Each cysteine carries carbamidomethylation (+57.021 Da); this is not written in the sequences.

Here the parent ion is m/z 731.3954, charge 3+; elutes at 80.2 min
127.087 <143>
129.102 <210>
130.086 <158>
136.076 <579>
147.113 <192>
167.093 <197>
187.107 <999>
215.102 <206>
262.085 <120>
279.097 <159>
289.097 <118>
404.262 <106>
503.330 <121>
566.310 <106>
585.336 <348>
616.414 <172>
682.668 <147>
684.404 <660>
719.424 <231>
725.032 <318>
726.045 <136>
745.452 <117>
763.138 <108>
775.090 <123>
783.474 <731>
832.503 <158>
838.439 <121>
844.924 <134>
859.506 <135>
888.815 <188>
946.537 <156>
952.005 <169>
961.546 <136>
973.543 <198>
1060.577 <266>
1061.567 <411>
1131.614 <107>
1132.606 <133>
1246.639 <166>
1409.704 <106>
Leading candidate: SRIIDVVYN[Deamidated]ASNNELVRTK
Assignment confidence: 98%
Chemical formula: C94H158N28O32; Theoretical neutral mass: 2191.1597 Da; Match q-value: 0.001; Neutral mass: 2191.164 Da
Fragment assignments:
129.102 → y1-H2O
130.086 → y1-NH3
136.076 → imm Y
147.113 → y1
187.107 → internal DV-CO
215.102 → internal DV
279.097 → internal YN[Deamidated]
404.262 → y3
503.330 → y4
566.310 → y10++
585.336 → b5
616.414 → y5
684.404 → b6
745.452 → y6
783.474 → b7
859.506 → y7
946.537 → b8
973.543 → y8
1060.577 → y9
1061.567 → b9
1131.614 → y10
1132.606 → b10
1246.639 → y11
1409.704 → y12

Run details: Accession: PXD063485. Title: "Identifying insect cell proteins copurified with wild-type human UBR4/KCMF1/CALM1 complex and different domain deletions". The sample originates from Trichoplusia ni. Sample conditions: strain: High Five cells; material: purified recombinant human UBR4/KCMF1/CALM1 complex with copurified insect proteins; extract: HisTrap affinity and size-exclusion purification. The digesting enzyme was trypsin. Mass spectrometer: Orbitrap Exploris 480. Fragmentation method: HCD.